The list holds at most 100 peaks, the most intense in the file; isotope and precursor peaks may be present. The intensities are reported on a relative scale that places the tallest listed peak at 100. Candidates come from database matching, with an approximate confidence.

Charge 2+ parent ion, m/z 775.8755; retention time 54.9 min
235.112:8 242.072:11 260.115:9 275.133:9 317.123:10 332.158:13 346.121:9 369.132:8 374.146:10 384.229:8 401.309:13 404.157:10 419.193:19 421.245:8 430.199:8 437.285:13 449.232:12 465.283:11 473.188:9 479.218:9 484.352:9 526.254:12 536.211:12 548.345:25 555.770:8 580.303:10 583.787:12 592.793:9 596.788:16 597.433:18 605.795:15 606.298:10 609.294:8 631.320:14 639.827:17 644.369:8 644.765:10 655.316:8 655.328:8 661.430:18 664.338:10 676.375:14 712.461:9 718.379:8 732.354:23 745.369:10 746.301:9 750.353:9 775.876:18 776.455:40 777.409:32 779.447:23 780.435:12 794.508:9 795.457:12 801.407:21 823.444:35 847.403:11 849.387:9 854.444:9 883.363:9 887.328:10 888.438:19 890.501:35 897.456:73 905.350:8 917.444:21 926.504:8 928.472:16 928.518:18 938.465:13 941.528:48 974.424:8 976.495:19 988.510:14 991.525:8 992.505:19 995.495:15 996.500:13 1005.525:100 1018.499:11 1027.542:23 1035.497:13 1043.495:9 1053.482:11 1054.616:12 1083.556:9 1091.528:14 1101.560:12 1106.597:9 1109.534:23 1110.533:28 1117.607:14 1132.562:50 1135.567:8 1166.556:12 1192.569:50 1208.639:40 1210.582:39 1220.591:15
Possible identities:
* SPFSPFSPLSVDDR [fairly confident, 90%]
Modified residues: none | Formula: C70H103N17O23 | Monoisotopic mass: 1549.7413 Da | Matched intensity: 13% | Bonds covered: 7 of 13 | Observed mass: 1549.736 Da | Residues whose order the peaks leave open: P2-F3, L9-R14
Peaks accounted for: 332.158 b3; 419.193 b4; 732.354 y13^2+; 750.353 b7; 775.876 precursor^2+; 801.407 y7; 847.403 b8; 888.438 y8; 1018.499 y9-NH3; 1035.497 y9; 1132.562 y10

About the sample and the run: Species of origin: Arabidopsis thaliana. Sample details: extract: IgG bead affinity purification, in-gel tryptic digest. The digestion used trypsin. Spectrometer: maXis.